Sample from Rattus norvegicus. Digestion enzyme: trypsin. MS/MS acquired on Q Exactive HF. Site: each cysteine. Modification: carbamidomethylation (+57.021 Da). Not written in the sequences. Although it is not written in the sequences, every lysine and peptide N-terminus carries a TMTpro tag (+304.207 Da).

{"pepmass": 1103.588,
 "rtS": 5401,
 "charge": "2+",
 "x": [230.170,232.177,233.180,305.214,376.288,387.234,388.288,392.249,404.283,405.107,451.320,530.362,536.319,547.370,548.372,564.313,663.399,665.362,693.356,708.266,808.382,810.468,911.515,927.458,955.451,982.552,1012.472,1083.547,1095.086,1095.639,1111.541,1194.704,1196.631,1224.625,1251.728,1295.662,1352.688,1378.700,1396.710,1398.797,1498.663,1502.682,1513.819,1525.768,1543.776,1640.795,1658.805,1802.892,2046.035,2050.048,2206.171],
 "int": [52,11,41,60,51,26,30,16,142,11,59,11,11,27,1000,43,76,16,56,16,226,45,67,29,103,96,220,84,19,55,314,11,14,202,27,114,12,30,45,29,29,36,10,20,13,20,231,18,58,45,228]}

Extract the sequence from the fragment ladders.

The precursor sits at m/z 1103.588 with charge 2+, so the neutral mass is 2205.161 Da.

y series, reading in from the C-terminus, initial value water plus a proton (19.018):
y1 451.320: +432.302 = K(+304.21)
y2 548.372: +97.052 = P
y3 663.399: +115.027 = D
y4 810.468: +147.069 = F
y5 911.515: +101.047 = T
y6 982.552: +71.037 = A
y7 1095.639: +113.087 = L/I
y8 1194.704: +99.065 = V
y9 1251.728: +57.024 = G
y10 1398.797: +147.069 = F
y11 1513.819: +115.022 = D
y13 1802.892: +289.073 = a gap that fits C(+57.02) + E (order open)
Between the last y ion and the whole peptide (MH+): 403.28 = V with the terminal +304.21

b series from the N-terminal end, starting value H+ (1.007):
b1 404.283: +403.276 = V with the terminal +304.21
b2 564.313: +160.030 = C(+57.02)
b3 693.356: +129.043 = E
b4 808.382: +115.026 = D
b5 955.451: +147.069 = F
b6 1012.472: +57.021 = G
b7 1111.541: +99.069 = V
b8 1224.625: +113.084 = L/I
b9 1295.662: +71.037 = A
b10 1396.710: +101.048 = T
b11 1543.776: +147.066 = F
b12 1658.805: +115.029 = D
From the last b ion up to MH+ less water: 529.35 = a gap that fits K(+304.21) + P (order open)

Peptide match VCEDFGVIATFDPK; calc. mass 2205.164 Da. Note that the steps do not separate L from I.

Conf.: very high, 99%
Ions assigned: y1 at 451.320, y2 at 548.372, y3 at 663.399, y4 at 810.468, y5 at 911.515, y6 at 982.552, y7 at 1095.639, y8 at 1194.704, y9 at 1251.728, y10 at 1398.797, y11 at 1513.819, y13 at 1802.892, b1 at 404.283, b2 at 564.313, b3 at 693.356, b4 at 808.382, b5 at 955.451, b6 at 1012.472, b7 at 1111.541, b8 at 1224.625, b9 at 1295.662, b10 at 1396.710, b11 at 1543.776, b12 at 1658.805, y2-H2O at 530.362, b10-H2O at 1378.700, b11-H2O at 1525.768, b12-H2O at 1640.795, a1 at 376.288, a2 at 536.319, a3 at 665.362, a5 at 927.458, a7 at 1083.547, a8 at 1196.631, precursor at 2206.171, internal-CED at 405.107, tag ion at 305.214